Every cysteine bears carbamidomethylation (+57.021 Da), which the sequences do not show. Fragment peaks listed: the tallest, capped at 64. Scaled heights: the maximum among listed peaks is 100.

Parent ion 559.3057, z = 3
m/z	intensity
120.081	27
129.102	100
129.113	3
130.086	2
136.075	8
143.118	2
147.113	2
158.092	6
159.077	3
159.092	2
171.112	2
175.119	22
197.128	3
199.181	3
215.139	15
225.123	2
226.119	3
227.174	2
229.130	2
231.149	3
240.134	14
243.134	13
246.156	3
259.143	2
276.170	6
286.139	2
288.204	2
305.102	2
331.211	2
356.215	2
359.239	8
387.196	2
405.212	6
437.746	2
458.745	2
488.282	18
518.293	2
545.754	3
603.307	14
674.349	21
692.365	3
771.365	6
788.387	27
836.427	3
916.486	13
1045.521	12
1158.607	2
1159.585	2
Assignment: FKELLEKNADEIAR - firm
PTMs: none; Formula: C74H122N20O24; Mass error: +0.7 ppm; Intensity explained: 60%; Cleavages seen: 12 of 13; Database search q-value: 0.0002; Neutral mass: 1674.895 Da
Ion assignments: 120.081 is imm(F); 129.113 is imm(R); 158.092 is y1-NH3; 175.119 is y1; 199.181 is int. LL-CO; 215.139 is int. EL-CO; 225.123 is int. EL-H2O; 227.174 is int. LL; 229.130 is y2-NH3; 243.134 is int. EL; 246.156 is y2; 259.143 is b2-NH3; 276.170 is b2; 356.215 is int. ELL; 359.239 is y3; 405.212 is b3; 458.745 is y8^2; 488.282 is y4; 518.293 is b4; 603.307 is y5; 674.349 is y6; 692.365 is y12-NH3^2; 771.365 is y7-NH3; 788.387 is y7; 916.486 is y8; 1045.521 is y9; 1158.607 is y10

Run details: Sampled organism(s): Hyphomicrobium sp. MC8b. Recorded for this sample: strain: MC8b; material: cells; medium: mineral minimal medium; time: exponential phase; genome: PRJEB40967. Proteins were digested with trypsin. These spectra were measured on Q Exactive HF.